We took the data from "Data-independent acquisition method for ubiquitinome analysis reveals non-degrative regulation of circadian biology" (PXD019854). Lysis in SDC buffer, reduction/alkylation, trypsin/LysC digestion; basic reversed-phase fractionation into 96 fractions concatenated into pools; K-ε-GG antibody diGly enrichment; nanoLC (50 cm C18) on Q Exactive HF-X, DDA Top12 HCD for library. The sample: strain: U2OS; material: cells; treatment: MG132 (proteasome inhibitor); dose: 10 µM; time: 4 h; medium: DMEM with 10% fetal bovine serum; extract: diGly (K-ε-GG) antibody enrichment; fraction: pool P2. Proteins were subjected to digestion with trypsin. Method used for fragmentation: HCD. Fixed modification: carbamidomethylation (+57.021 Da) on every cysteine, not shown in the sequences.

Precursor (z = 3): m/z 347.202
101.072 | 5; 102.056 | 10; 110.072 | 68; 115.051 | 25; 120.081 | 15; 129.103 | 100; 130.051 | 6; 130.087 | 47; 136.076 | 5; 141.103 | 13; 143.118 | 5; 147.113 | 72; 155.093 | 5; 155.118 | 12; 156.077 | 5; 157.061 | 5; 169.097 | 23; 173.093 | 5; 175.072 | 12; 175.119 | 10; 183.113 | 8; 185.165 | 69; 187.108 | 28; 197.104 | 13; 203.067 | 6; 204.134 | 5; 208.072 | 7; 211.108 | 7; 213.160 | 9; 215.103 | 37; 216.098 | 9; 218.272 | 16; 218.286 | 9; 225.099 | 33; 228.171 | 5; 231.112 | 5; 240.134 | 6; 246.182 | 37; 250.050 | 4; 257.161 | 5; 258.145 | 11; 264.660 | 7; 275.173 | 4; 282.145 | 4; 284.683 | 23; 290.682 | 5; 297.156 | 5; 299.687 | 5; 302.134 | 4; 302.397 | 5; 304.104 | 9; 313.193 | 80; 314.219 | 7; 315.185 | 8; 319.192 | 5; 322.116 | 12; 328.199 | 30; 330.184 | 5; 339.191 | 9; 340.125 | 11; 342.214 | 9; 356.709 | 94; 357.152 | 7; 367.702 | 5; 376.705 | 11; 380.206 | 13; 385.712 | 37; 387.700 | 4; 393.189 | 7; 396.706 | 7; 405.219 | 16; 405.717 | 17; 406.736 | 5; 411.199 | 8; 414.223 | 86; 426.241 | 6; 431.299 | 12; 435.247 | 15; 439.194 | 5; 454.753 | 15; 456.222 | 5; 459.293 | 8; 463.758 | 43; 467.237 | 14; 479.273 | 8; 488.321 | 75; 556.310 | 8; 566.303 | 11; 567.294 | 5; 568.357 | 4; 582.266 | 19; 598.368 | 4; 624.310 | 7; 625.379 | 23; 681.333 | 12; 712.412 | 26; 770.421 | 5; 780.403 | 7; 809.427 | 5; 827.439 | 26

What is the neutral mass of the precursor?
1038.584 Da, i.e. (m/z − 1.00728) × 3.

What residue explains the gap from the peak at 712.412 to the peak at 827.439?
The residue mass of aspartate (D) is 115.027, which matches the gap of 115.027.

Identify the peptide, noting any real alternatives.
IVDSHK[+114.0429]VK - 99%

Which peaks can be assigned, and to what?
{"y1": 147.113, "y2": 246.182, "y3": 488.321, "y4": 625.379, "y4 2+": 313.193, "y5": 712.412, "y5 2+": 356.709, "y6": 827.439, "y6 2+": 414.223, "y7 2+": 463.758, "b2": 213.160, "y1-H2O": 129.103, "y1-NH3": 130.087, "y2-H2O": 228.171, "y6-H2O": 809.427, "y6-H2O 2+": 405.219, "y7-H2O 2+": 454.753, "a2": 185.165, "int. DS-CO": 175.072, "int. VD-CO": 187.108, "int. SH-CO": 197.104, "int. DS": 203.067, "int. VD": 215.103, "int. SH": 225.099, "int. VDS": 302.134, "int. K[+114.0429]V-CO": 314.219, "int. DSH-H2O": 322.116, "int. DSH": 340.125, "int. K[+114.0429]V": 342.214, "int. HK[+114.0429]": 380.206, "int. VDSH": 439.194, "int. SHK[+114.0429]": 467.237, "int. HK[+114.0429]V": 479.273, "int. SHK[+114.0429]V": 566.303, "int. DSHK[+114.0429]": 582.266, "immonium H": 110.072}

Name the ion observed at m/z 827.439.
m/z 827.439 is labelled y6, which refers to the last 6 residues (DSHKVK), charge 1+.

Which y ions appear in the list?
y1, y2, y3, y4, y5, y6 and y7.

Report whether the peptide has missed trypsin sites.
It has none.